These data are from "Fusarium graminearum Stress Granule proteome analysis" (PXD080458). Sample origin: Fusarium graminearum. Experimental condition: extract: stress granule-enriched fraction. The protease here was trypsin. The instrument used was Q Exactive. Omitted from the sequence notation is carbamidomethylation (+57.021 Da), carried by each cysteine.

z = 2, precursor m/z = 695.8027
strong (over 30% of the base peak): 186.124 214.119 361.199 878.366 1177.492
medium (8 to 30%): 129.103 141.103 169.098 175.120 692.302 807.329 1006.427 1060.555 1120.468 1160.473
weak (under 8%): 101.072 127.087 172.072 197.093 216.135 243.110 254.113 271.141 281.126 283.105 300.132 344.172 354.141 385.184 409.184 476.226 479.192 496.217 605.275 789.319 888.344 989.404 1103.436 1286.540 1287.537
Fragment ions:
175.120	y1+ +R
361.199	y2+ +W
476.226	y3+ +D
605.275	y4+ +E
692.302	y5+ +S
807.329	y6+ +D
878.366	y7+ +A
1006.427	y8+ +Q
1120.468	y9+ +N
1177.492	y10+ +G
214.119	b2+ +NV
271.141	b3+ +G
385.184	b4+ +N
344.172	y2-NH3+
789.319	y6-H2O+
989.404	y8-NH3+
1103.436	y9-NH3+
1160.473	y10-NH3+
197.093	b2-NH3+
254.113	b3-NH3+
496.217	b5-NH3+
186.124	a2+
172.072	internal-GN
243.110	internal-NQ
300.132	internal-GNQ
101.072	imm(Q)
Likeliest peptide: NVGNQADSEDWR
How sure: 0.99
Elemental formula: C56H83N19O23; Calculated mass: 1389.5909 Da; Error: -0.1 ppm; Matched intensity: 83%; Bond coverage: 10 of 11; Species: Gibberella zeae; Observed mass: 1389.591 Da; Stretches of unproven order: N1-V2